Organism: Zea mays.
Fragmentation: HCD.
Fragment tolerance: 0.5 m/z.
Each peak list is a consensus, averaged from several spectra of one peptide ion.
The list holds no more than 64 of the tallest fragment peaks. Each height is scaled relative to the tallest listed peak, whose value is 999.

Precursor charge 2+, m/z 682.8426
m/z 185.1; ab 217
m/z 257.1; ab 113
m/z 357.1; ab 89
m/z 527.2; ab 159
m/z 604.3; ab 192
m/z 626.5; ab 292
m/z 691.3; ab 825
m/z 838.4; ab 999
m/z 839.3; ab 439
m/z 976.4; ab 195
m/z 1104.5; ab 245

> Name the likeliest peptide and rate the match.
* LFEHFSMVAQR [confident, 99%]

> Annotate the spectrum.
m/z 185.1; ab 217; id none
m/z 257.1; ab 113; id none
m/z 357.1; ab 89; id y3-NH3
m/z 527.2; ab 159; id b4
m/z 604.3; ab 192; id y5
m/z 626.5; ab 292; id y10²⁺
m/z 691.3; ab 825; id y6
m/z 838.4; ab 999; id y7
m/z 839.3; ab 439; id y7 iso1
m/z 976.4; ab 195; id none
m/z 1104.5; ab 245; id y9